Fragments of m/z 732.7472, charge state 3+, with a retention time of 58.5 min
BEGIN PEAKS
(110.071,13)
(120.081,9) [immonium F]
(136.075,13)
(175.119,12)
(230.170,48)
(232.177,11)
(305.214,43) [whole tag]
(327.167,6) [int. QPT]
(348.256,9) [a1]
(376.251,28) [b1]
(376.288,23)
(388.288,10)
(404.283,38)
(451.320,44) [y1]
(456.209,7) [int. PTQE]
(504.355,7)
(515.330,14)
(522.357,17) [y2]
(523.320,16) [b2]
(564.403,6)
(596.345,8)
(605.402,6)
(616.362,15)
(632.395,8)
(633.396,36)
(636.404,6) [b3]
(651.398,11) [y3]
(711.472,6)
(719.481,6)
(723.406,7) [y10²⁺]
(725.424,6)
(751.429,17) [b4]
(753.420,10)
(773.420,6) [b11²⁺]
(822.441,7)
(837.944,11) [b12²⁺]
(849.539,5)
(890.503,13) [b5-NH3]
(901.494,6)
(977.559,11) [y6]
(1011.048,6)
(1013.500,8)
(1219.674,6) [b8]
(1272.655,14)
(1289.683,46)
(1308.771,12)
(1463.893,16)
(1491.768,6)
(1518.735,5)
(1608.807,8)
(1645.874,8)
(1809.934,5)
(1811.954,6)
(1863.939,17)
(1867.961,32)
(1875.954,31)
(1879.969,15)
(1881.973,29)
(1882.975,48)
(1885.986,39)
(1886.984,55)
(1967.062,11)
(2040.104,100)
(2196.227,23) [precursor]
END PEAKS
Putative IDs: {"[TMTpro]-AFLDRPSQPTQEAK[TMTpro]": "confident"}
Calculated mass: 2195.2196 Da; Share of listed intensity explained: 26%; Cleavages seen: 8 of 13; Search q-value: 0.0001; Source protein: Thioredoxin-interacting protein (Txnip, Q8BG60); Location: 128-141; Species: Mus musculus; Order not shown by the fragments: R5-Q8, P9-Q11

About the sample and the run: Organism: Mus musculus. Conditions of this sample: material: chondrocytes; extract: total protein (unenriched); fraction: 08. Enzyme used for proteolysis: trypsin. The instrument was Orbitrap Fusion Lumos.